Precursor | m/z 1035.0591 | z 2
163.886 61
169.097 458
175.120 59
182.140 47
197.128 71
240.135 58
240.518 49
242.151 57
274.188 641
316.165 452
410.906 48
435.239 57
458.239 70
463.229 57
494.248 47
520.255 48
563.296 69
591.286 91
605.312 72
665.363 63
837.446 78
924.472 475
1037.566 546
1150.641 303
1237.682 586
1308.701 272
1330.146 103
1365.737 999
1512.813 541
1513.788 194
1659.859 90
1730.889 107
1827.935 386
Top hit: AAVPAFFGASLLSTAIYDVR (confidence 99%)
Mass error: +2.1 ppm
Matched intensity: 86%
Backbone bonds with an ion: 14 of 19
Taxon: Verticillium dahliae
Precursor neutral mass: 2068.104 Da
Ions assigned:
y1: 175.120
y2: 274.188
y5: 665.363
y7: 837.446
y8: 924.472
y9: 1037.566
y10: 1150.641
y11: 1237.682
y12: 1308.701
y13: 1365.737
y14: 1512.813
y15: 1659.859
y16: 1730.889
y17: 1827.935
b3: 242.151
int(PA): 169.097
int(VP): 197.128
int(PAF): 316.165
int(PAFFG): 520.255

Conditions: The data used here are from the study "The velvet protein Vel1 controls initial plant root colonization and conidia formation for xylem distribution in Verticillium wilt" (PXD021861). Sample from Verticillium dahliae JR2. Experimental condition: strain: JR2; material: mycelium; medium: potato dextrose medium; time: 72 h growth; extract: GFP-Trap affinity pull-down. Digestion enzyme: trypsin. These spectra were measured on Q Exactive HF. Fragments with a clear isotope pattern were recalculated as singly charged ions.